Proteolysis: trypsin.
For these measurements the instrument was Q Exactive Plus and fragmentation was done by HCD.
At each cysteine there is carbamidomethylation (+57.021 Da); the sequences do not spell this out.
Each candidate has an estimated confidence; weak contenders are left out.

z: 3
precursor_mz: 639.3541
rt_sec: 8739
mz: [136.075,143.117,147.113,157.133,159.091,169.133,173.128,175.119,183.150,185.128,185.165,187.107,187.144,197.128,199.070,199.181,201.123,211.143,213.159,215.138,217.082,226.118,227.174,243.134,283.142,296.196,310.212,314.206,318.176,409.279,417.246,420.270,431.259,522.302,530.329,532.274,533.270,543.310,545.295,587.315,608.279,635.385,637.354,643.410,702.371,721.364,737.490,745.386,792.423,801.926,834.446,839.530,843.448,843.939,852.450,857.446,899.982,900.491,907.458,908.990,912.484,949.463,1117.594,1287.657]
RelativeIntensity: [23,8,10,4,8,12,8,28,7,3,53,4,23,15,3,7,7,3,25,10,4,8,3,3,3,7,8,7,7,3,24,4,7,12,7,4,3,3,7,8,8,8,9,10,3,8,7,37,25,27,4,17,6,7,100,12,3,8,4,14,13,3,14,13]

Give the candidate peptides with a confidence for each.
{"VLTLSERPLDFLDLER": "99%"}

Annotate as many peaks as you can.
175.12 is y1 +R; 417.25 is y3 +LE; 532.27 is y4 +D; 792.42 is y6 +FL; 907.46 is y7 +D; 1117.59 is y9 +PL; 637.35 is y10++ +R; 745.39 is y12++ +SE; 801.93 is y13++ +L; 852.45 is y14++ +T; 908.99 is y15++ +L; 213.16 is b2 +VL; 314.21 is b3 +T; 843.45 is y14-H2O++; 843.94 is y14-NH3++; 899.98 is y15-H2O++; 296.20 is b3-H2O; 409.28 is b4-H2O; 185.17 is a2; 173.13 is int. LS-CO; 183.15 is int. PL-CO; 187.14 is int. LT-CO; 197.13 is int. LT-H2O; 199.07 is int. SE-H2O; 201.12 is int. LS; 211.14 is int. PL; 215.14 is int. LT; 217.08 is int. SE; 243.13 is int. LE

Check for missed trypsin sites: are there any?
The peptide contains none.